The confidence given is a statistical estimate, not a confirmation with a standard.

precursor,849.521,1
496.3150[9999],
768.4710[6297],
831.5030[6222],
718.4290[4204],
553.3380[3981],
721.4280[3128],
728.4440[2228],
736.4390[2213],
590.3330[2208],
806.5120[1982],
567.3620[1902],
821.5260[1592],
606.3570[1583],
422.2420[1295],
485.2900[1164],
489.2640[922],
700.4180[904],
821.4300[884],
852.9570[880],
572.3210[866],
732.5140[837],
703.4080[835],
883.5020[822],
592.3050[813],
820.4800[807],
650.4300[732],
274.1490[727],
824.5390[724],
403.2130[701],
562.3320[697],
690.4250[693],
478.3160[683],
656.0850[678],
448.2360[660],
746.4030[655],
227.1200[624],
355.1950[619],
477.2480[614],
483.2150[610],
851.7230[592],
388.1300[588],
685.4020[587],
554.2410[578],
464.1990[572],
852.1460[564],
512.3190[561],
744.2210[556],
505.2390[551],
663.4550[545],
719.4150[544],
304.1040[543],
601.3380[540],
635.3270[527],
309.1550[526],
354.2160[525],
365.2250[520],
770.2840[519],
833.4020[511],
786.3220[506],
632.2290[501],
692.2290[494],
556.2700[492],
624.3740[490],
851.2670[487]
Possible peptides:
* KPAGPPGIL (near certain, 99%)
Mods: none
Molecular formula: C40H68N10O10
Calculated monoisotopic mass: 848.5120 Da
Matched intensity: 31%
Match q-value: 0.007
From protein: Myosin-9 (MYH9, P35579)
Position in protein: 517-525
Taxon: Homo sapiens
Precursor neutral mass: 848.514 Da
Stretches of unproven order: P5-I8
Fragment ions:
496.3150: y5
718.4290: b8
553.3380: y6
721.4280: y8
700.4180: b8-H2O
690.4250: a8
477.2480: PAGPPG internal
309.1550: GPPG internal
354.2160: b4
365.2250: PPGI internal
624.3740: y7

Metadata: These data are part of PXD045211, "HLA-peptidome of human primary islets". The sample was taken from Homo sapiens. Sample details: material: pancreatic islets; clinical group: non-diabetic donor; treatment: none (untreated); extract: HLA class I-bound peptides (W6/32 immunoprecipitation). Enzyme field: none; sample not digested. Spectrometer: timsTOF SCP.